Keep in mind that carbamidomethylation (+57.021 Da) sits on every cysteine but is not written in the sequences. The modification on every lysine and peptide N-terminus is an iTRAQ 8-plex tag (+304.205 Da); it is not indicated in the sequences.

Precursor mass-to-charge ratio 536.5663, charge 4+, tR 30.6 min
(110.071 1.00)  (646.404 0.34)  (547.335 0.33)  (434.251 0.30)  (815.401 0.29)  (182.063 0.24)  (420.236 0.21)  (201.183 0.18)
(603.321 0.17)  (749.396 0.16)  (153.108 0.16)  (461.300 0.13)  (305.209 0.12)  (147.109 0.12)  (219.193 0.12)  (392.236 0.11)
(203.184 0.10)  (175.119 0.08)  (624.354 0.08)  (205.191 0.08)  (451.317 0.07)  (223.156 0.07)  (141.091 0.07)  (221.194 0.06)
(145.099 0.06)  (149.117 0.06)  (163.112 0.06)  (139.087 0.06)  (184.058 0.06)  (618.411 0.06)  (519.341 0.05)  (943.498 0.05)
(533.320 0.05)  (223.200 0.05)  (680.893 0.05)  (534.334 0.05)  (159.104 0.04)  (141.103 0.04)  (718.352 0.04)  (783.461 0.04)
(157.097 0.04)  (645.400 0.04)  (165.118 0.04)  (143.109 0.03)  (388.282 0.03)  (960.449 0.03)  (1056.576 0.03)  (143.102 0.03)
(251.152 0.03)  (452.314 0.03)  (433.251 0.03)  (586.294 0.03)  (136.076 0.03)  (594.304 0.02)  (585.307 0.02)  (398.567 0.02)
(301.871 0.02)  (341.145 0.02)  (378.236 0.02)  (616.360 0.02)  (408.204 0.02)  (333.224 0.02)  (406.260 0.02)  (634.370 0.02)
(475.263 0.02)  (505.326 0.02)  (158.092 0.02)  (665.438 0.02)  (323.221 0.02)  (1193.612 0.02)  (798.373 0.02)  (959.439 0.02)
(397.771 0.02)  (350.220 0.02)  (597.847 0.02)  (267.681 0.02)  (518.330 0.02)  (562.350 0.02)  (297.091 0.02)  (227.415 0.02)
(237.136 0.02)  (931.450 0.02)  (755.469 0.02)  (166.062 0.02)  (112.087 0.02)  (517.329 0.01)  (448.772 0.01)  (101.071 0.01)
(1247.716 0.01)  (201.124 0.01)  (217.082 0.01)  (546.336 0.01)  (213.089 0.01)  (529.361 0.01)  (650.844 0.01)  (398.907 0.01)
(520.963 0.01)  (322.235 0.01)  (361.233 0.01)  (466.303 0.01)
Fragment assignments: {"175.119": "y1", "475.263": "y4", "603.321": "y5", "718.352": "y6", "815.401": "y7", "408.204": "y7++", "1247.716": "y8", "624.354": "y8++", "680.893": "y9++", "434.251": "b1", "547.335": "b2", "646.404": "b3", "783.461": "b4", "392.236": "b4++", "448.772": "b5++", "158.092": "y1-NH3", "585.307": "y5-H2O", "586.294": "y5-NH3", "798.373": "y7-NH3", "406.260": "a1", "519.341": "a2", "618.411": "a3", "755.469": "a4", "213.089": "internal PD", "223.156": "internal HI-CO", "237.136": "internal VH", "251.152": "internal HI", "341.145": "internal PDQ", "350.220": "internal LVH", "101.071": "Q immonium", "110.071": "H immonium", "112.087": "R-NH3 immonium"}
Rank 1: ELVHIKPDQSNVR
Confidence in the match: almost certain, 99%
Modified residues: only the fixed ones
Molecular formula: C80[13C]14H159N27[15N]2O27
Theoretical neutral mass: 2142.2371 Da
Explained intensity: 50%
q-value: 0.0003
Precursor neutral mass: 2142.236 Da
Order taken from the database: S10-V12

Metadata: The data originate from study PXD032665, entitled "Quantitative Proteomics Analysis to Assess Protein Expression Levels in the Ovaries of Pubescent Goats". Species: Capra hircus. Conditions of this sample: strain: Anhui white goat; material: ovary; itraq mix: prepubertal and pubertal ovaries. Digestion: trypsin. Tandem mass spectra were obtained on Q Exactive HF.